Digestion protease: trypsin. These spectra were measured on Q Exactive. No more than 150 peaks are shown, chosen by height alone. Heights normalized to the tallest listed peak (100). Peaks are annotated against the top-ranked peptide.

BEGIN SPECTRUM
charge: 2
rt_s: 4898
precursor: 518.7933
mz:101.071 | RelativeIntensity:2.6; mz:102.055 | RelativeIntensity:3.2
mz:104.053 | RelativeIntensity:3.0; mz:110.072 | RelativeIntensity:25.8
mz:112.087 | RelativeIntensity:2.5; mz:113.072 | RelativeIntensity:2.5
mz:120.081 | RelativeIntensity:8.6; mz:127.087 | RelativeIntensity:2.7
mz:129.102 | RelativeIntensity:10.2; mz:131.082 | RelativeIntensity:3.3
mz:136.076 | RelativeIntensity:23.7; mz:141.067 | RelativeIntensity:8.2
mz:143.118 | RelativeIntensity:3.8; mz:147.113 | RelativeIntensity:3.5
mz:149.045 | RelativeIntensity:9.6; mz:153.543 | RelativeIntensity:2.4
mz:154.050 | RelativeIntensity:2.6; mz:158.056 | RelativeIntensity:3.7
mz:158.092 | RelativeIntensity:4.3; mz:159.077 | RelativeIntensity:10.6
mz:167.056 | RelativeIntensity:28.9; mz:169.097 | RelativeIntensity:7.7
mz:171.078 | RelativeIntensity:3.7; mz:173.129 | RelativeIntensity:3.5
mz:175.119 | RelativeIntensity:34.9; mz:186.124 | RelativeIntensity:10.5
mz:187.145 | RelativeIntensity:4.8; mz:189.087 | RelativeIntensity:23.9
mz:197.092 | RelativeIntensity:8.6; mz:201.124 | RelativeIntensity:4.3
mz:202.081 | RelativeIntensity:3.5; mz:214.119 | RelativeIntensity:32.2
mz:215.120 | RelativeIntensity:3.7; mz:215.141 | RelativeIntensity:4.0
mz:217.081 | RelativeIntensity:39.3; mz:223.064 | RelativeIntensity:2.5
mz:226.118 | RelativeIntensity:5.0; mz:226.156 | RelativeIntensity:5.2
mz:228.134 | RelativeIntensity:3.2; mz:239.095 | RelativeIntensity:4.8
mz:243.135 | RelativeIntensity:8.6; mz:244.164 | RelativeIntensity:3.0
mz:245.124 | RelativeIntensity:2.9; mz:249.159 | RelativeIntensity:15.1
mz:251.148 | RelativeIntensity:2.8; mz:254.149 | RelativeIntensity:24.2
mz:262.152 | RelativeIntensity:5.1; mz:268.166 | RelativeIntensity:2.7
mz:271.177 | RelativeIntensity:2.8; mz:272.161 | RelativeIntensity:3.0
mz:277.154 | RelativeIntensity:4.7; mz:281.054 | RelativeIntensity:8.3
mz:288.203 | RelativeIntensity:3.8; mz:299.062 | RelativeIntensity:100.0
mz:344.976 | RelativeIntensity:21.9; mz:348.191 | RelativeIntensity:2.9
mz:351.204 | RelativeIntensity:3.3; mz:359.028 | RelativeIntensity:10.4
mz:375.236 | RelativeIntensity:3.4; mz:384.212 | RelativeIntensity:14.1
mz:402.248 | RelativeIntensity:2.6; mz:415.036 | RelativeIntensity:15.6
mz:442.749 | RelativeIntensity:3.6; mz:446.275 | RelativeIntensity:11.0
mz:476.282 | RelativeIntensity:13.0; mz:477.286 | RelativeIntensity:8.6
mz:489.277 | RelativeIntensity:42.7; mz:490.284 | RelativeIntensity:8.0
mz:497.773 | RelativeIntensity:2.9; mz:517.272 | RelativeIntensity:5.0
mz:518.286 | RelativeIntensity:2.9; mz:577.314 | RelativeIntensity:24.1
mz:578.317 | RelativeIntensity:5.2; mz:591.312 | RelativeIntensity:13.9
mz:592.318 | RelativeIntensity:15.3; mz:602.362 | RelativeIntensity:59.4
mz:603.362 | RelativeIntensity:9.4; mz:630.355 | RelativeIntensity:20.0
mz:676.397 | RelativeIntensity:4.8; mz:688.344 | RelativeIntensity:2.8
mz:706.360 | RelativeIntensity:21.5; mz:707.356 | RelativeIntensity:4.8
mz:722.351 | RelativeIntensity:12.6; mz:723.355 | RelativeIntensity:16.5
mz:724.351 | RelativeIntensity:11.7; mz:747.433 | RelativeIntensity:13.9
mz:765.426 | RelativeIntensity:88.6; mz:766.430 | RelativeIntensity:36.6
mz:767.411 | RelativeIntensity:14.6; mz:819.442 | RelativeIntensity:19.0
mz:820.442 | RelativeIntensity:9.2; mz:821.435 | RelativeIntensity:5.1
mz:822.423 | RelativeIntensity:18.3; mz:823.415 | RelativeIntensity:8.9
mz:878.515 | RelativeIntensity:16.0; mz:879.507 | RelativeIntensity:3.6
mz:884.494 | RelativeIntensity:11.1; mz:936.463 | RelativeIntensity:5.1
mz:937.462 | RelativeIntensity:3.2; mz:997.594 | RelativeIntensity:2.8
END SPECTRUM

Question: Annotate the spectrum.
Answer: 175.119 y1, 288.203 y2, 402.248 y3, 489.277 y4, 602.362 y5, 765.426 y6, 878.515 y7, 159.077 b2, 272.161 b3, 158.092 y1-NH3, 271.177 y2-NH3, 141.067 b2-H2O, 254.149 b3-H2O, 131.082 a2, 244.164 a3, 112.087 R-NH3 immonium, 136.076 Y immonium, 490.284 y4 isotope, 603.362 y5 isotope, 766.430 y6 isotope

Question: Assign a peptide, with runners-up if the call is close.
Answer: GTIYLSNIR
Chance of being right: 99%
Probably mixed in: VNVMDTLSR [z=2] - 214.119 b2, 262.152 y2, 375.236 y3, 476.282 y4, 591.312 y5, 722.351 y6